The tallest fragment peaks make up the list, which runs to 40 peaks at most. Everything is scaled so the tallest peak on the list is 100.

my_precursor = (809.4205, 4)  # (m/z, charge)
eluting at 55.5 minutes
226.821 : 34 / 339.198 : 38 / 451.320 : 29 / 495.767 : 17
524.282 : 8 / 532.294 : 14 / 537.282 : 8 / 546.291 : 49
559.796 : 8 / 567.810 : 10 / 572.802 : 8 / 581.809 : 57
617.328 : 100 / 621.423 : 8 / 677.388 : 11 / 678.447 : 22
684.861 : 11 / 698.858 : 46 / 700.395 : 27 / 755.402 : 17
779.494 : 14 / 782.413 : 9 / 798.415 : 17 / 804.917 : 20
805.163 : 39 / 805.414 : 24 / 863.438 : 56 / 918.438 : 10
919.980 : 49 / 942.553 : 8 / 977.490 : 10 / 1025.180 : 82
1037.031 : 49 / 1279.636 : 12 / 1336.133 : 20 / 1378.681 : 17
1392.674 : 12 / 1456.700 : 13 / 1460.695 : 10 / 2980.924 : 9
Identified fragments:
m/z 451.320: y1 +K[TMTpro]
m/z 621.423: y3 +GL
m/z 678.447: y4 +G
m/z 779.494: y5 +T
m/z 942.553: y6 +Y
m/z 700.395: y10^2+
m/z 863.438: y14^2+
m/z 919.980: y15^2+ +I
m/z 1037.031: y17^2+ +AY
m/z 1279.636: y22^2+
m/z 677.388: b3 +[TMTpro]-RTD
m/z 339.198: b3^2+
m/z 495.767: b6^2+ +AQN
m/z 546.291: b7^2+ +T
m/z 581.809: b8^2+ +A
m/z 617.328: b9^2+ +A
m/z 698.858: b10^2+ +Y
m/z 755.402: b11^2+ +I
m/z 918.438: b15^2+
m/z 1336.133: b23^2+
m/z 1392.674: b24^2+ +L
m/z 537.282: b7-18^2+
m/z 572.802: b8-18^2+
m/z 804.917: prec-18^4+
m/z 805.163: prec-17^4+
m/z 805.414: prec-17^4+ 13C
Sequence: [TMTpro]-RTDAQNTAAYIGN[Ammonia-loss]GDRAETYTGGLK[TMTpro] (70%)

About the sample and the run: Proteins were cut into peptides with trypsin. The instrument was Orbitrap Fusion Lumos.